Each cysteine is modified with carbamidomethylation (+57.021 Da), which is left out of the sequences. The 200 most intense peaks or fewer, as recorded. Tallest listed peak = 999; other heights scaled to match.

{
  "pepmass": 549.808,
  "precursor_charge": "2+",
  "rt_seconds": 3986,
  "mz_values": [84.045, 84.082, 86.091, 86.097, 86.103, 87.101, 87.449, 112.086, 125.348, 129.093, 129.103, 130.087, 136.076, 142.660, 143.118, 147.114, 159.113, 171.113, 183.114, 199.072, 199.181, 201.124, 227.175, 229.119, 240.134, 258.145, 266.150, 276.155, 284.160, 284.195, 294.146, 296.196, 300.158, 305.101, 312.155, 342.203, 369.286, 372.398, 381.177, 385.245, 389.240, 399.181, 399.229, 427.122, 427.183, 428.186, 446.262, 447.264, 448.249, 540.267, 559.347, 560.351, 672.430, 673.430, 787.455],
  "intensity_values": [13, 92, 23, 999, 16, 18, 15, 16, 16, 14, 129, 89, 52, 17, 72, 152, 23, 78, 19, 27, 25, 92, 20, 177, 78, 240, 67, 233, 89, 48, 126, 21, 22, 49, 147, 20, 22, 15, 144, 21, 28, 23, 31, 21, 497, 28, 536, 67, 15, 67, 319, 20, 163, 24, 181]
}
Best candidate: (pyro)-QSIDLIGIEK (99%)
Calculated monoisotopic mass: 1097.5968 Da; Intensity explained: 87%; Bonds covered: 8 of 9; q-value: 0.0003; Protein: Mitochondrial phosphate carrier protein (SMACR_01187, A0A8S8ZVT5); Taxon: Sordaria macrospora; Measured neutral mass: 1097.601 Da
Peak annotations: 84.045 a1, 84.082 imm. K-NH3, 86.097 imm. L/I, 87.101 imm. L/I M+1, 129.103 y1-H2O, 130.087 y1-NH3, 143.118 IG-CO internal, 147.114 y1, 171.113 IG internal, 183.114 SI-H2O internal, 199.072 b2, 199.181 LI-CO internal, 201.124 SI internal, 227.175 LI internal, 229.119 ID internal, 258.145 y2-H2O, 276.155 y2, 284.160 a3, 284.195 LIG internal, 294.146 b3-H2O, 300.158 GIE internal, 312.155 b3, 342.203 IDL internal, 389.240 y3, 427.183 b4, 428.186 b4 M+1, 446.262 y4, 447.264 y4 M+1, 540.267 b5, 559.347 y5, 560.351 y5 M+1, 672.430 y6, 673.430 y6 M+1, 787.455 y7

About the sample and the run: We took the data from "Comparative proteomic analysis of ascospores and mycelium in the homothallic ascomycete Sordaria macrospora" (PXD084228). Sample from Sordaria macrospora. The sample: genotype: wild type; medium: SWG medium. The proteins underwent trypsin digestion. The spectra come from Q Exactive HF, and fragmentation was by HCD.